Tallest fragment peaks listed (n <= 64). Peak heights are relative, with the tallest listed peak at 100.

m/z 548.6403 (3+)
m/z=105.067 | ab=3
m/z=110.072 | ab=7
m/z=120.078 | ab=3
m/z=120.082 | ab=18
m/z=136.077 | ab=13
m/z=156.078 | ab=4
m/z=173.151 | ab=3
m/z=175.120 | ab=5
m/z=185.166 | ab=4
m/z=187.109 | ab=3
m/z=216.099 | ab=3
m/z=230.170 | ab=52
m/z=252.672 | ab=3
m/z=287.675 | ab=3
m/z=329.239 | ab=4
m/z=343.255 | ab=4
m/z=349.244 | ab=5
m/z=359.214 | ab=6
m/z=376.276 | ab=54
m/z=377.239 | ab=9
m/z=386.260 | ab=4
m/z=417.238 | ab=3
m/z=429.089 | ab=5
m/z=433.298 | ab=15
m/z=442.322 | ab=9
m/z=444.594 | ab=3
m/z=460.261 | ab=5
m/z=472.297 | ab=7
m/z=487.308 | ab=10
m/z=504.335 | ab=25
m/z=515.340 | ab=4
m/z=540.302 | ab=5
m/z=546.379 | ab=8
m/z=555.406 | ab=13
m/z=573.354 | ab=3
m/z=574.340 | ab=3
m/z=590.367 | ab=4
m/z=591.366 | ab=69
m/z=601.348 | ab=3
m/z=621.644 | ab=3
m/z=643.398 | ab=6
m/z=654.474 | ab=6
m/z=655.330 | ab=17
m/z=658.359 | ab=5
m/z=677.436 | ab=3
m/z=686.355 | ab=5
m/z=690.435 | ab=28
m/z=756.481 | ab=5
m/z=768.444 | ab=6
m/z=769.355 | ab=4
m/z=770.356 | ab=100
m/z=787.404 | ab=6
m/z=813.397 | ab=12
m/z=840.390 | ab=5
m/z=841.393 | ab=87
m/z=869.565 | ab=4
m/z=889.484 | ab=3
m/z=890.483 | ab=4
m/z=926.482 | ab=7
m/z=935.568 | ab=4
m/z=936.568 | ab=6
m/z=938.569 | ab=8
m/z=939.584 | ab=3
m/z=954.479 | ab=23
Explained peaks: 376.276 [y1]; 504.335 [y2]; 252.672 [y2^2]; 591.366 [y3]; 690.435 [y4]; 377.239 [b1]; 540.302 [b2]; 655.330 [b3]; 770.356 [b4]; 841.393 [b5]; 954.479 [b6]; 487.308 [y2-NH3]; 573.354 [y3-H2O]; 574.340 [y3-NH3]; 287.675 [y3-NH3^2]; 349.244 [a1]; 813.397 [a5]; 926.482 [a6]; 187.109 [int(VS)]; 216.099 [int(SQ)]; 120.082 [imm. F]; 136.077 [imm. Y]; 230.170 [tag ion]
Proposed peptide: (tmt)-FYDDAIVSQK(tmt)
Certainty: secure, 99%
Mods: a TMT 6/10/11-plex tag on the N-terminus and a TMT 6/10/11-plex tag on K10; Molecular formula: C70[13C]8H120N14[15N]2O22; Bonds covered: 9 of 9; Measured neutral mass: 1642.899 Da; Order not fixed by the main ion series: none

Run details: Taxon: Rattus norvegicus. Sample conditions: strain: INS-1E; material: cell lysate; medium: Krebs-Ringer bicarbonate HEPES buffer; multiplexed conditions: high glucose 16.7 mM and low glucose 2.5 mM at 5, 30 and 60 min. The digesting enzyme was trypsin. Instrument = LTQ Orbitrap Elite.